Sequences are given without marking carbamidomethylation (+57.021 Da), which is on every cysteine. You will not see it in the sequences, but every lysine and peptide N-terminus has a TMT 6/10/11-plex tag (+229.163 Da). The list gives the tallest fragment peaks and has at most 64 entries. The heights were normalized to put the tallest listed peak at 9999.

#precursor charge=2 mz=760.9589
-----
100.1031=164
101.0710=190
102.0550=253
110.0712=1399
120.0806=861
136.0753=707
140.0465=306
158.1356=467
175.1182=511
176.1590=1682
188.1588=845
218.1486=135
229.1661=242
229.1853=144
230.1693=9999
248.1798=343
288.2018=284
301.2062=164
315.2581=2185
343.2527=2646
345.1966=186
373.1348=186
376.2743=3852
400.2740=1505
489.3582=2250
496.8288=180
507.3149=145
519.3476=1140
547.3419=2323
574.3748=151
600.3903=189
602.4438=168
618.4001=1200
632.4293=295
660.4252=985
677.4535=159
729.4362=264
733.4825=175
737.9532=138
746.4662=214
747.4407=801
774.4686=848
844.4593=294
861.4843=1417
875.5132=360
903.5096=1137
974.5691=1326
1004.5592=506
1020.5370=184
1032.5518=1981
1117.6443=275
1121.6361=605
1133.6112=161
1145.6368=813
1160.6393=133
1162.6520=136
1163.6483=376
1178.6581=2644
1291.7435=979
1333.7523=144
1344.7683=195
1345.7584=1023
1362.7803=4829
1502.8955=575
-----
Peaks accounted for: 376.27 is y1; 489.36 is y2; 618.40 is y3; 747.44 is y4; 861.48 is y5; 974.57 is y6; 1121.64 is y7; 1178.66 is y8; 343.25 is b1; 400.27 is b2; 547.34 is b3; 660.43 is b4; 774.47 is b5; 903.51 is b6; 1032.55 is b7; 1145.64 is b8; 600.39 is y3-18; 729.44 is y4-18; 844.46 is y5-17; 1160.64 is y8-18; 315.26 is a1; 519.35 is a3; 632.43 is a4; 875.51 is a6; 1004.56 is a7; 1117.64 is a8; 373.13 is internal NEQ[Deamidated]; 102.06 is imm(E); 120.08 is imm(F); 230.17 is tag ion
Top candidate: IGFLNEQ[Deamidated]LK (99%)
Chemical formula: C65[13C]8H119N13[15N]2O19
Calculated mass: 1519.9016 Da
Explained intensity: 71%
Backbone bonds with an ion: 8 of 8
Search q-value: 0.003
Species: Nematostella vectensis
Observed mass: 1519.903 Da
Residues whose order the peaks leave open: none

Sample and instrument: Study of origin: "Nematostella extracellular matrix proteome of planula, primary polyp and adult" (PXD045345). The sample comes from Nematostella vectensis. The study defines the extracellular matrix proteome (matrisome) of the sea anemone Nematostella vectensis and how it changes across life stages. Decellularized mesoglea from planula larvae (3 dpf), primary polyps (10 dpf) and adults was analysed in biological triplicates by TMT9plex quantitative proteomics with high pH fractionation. Mesoglea decellularized with N-lauryl-sarcosinate and water washes; proteins solubilized in 1 M DTT at 90 °C, TCA precipitated, SP3 trypsin digestion, TMT10plex labelling pooled as TMT9plex, offline high pH RP fractionation, LC-MS/MS on Q Exactive. Sample conditions: material: decellularized mesoglea (extracellular matrix). Digestion protease: trypsin. Data acquired on Q Exactive.